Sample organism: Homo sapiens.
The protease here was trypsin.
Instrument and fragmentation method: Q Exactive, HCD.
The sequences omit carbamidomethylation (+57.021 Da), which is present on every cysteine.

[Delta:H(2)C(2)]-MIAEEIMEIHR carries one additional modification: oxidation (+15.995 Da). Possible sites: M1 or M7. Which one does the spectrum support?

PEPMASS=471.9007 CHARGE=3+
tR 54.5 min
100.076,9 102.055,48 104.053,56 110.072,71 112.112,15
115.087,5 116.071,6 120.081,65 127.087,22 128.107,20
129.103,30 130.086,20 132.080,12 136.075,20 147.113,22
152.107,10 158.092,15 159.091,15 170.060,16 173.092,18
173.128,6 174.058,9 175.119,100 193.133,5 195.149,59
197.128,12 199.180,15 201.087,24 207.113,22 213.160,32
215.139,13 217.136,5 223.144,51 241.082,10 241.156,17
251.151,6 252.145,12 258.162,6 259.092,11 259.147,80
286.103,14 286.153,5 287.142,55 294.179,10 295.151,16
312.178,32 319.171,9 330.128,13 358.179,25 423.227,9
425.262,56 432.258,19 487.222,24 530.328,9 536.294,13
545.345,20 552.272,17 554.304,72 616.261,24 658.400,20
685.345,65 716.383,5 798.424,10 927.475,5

M1 carries the modification: [Delta:H(2)C(2)]-M[Oxidation]IAEEIMEIHR. The observation of b2 at 287.142, b3 at 358.179 and y5 at 685.345 is consistent with M1 and inconsistent with M7.

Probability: 0.90
Labelled peaks:
175.119 → y1
312.178 → y2
425.262 → y3
554.304 → y4
685.345 → y5
798.424 → y6
927.475 → y7
174.058 → b1
287.142 → b2
358.179 → b3
487.222 → b4
616.261 → b5
158.092 → y1-NH3
295.151 → y2-NH3
536.294 → y4-H2O
223.144 → b2-CH4SO
294.179 → b3-CH4SO
259.147 → a2
173.092 → int. AE-CO
201.087 → int. AE
241.082 → int. EE-H2O
251.151 → int. IH
259.092 → int. EE
330.128 → int. AEE
102.055 → immonium E
104.053 → immonium M
110.072 → immonium H